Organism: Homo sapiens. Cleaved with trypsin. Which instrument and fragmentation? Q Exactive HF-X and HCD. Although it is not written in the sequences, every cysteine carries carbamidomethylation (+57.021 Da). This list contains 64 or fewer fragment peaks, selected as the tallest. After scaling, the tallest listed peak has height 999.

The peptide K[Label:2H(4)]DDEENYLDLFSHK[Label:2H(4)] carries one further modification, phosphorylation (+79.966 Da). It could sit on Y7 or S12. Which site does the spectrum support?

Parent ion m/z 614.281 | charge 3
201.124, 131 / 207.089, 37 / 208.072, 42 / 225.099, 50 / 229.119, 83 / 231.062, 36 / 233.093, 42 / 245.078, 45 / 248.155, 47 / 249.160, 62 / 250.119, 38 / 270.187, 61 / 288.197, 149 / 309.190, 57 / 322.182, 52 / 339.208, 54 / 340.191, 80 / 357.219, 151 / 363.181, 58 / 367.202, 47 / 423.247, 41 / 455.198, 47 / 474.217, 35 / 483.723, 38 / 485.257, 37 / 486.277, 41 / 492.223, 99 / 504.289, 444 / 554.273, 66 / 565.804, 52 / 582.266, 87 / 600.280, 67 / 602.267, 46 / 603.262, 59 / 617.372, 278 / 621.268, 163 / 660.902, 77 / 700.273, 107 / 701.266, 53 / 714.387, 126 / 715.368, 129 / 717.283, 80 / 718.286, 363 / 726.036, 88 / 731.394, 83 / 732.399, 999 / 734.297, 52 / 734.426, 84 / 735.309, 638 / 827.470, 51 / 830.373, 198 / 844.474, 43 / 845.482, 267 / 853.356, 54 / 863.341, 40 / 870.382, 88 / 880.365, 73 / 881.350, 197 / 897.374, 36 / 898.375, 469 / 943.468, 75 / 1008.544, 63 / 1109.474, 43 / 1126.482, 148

The answer is S12, corresponding to K[Label:2H(4)]DDEENYLDLFS[Phospho]HK[Label:2H(4)]. Placement on S12 fits y6 at 830.373, b7 at 898.375 and b9 at 1126.482; placement on Y7 does not.

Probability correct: 99%
Identified fragments:
- y2, 288.20
- y3, 455.20
- y4, 602.27
- y6, 830.37
- y7, 943.47
- b2, 248.16
- b3, 363.18
- b4, 492.22
- b5, 621.27
- b6, 735.31
- b7, 898.38
- b9, 1126.48
- y2-H2O, 270.19
- y3-H3PO4, 357.22
- y4-H3PO4, 504.29
- y5-H3PO4, 617.37
- y5-H3PO4++, 309.19
- y6-H3PO4, 732.40
- y7-H3PO4, 845.48
- y7-H3PO4++, 423.25
- y8-H3PO4, 1008.54
- b4-H2O, 474.22
- b5-H2O, 603.26
- b6-NH3, 718.29
- b7-H2O, 880.37
- b7-NH3, 881.35
- b9-NH3, 1109.47
- a7, 870.38
- internal LD-CO, 201.12
- internal LD, 229.12
- internal DD, 231.06
- internal DE, 245.08